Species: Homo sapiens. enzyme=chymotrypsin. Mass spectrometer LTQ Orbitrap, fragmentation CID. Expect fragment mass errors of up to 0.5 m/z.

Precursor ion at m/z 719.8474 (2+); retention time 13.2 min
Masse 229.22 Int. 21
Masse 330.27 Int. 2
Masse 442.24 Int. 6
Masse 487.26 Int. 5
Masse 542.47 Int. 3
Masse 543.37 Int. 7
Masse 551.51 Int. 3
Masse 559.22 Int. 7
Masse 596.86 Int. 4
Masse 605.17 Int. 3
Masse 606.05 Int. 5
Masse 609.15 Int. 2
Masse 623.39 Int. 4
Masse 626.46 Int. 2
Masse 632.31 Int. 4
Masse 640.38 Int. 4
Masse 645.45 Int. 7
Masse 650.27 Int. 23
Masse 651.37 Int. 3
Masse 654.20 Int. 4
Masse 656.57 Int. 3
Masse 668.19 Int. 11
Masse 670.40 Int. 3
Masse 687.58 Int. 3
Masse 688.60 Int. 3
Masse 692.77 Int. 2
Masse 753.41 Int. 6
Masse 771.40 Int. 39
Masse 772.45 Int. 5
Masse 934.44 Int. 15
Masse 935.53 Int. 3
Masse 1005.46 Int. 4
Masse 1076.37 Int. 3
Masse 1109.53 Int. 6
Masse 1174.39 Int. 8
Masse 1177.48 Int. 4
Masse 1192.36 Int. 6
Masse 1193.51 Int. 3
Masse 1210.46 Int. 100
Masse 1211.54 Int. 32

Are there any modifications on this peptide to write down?
Yes. Modification list: carbamidomethylation on C2.

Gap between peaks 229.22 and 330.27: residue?
A gap of 101.05 fits threonine (T), residue mass 101.05.

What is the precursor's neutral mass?
The value is 1437.680 Da, the product of (m/z − 1.00728) and 2.

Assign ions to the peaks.
  229.22 y2
  330.27 y3
  487.26 b5-H2O
  650.27 b6-H2O
  651.37 b6-H2O M+1
  668.19 b6
  753.41 y7-H2O
  771.40 y7
  772.45 y7 M+1
  934.44 y8
  935.53 y8 M+1
  1005.46 y9
  1109.53 b10
  1177.48 y11
  1210.46 b11
  1211.54 b11 M+1

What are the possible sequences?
{"TC[+57.0215]TAAYPESKTPL": "very high"}